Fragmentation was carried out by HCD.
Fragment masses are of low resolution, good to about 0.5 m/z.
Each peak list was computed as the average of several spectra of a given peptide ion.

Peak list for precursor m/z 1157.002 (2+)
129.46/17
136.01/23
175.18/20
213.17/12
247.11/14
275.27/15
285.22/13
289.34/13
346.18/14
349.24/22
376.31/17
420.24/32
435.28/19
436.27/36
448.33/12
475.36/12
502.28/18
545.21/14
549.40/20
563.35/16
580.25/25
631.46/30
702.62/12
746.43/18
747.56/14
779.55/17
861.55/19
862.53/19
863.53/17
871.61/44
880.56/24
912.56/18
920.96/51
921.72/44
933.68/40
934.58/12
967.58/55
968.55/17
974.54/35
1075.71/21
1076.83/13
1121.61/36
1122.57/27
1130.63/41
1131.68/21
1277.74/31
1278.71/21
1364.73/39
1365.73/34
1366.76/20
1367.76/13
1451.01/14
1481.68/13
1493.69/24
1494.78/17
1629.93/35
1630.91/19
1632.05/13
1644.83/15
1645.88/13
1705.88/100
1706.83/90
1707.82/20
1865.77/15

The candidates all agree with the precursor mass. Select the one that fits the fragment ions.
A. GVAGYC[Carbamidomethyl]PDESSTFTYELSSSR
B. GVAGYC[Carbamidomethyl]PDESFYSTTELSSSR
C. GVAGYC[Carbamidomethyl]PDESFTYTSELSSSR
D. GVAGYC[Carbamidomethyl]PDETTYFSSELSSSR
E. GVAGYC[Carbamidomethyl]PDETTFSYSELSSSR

GVAGYC[Carbamidomethyl]PDESFYSTTELSSSR (B).

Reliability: 0.99
Ions assigned: 175.18 y1 | 285.22 b4 | 349.24 y3 | 420.24 a5 | 436.27 y4 | 448.33 b5 | 549.40 y5 | 580.25 a6 | 779.55 y7 | 862.53 y8-H2O | 880.56 y8 | 933.68 y16^2 | 967.58 y9 | 968.55 y9 M+1 | 1130.63 y10 | 1131.68 y10 M+1 | 1277.74 y11 | 1278.71 y11 M+1 | 1364.73 y12 | 1365.73 y12 M+1 | 1493.69 y13 | 1494.78 y13 M+1 | 1705.88 y15 | 1706.83 y15 M+1 | 1865.77 y16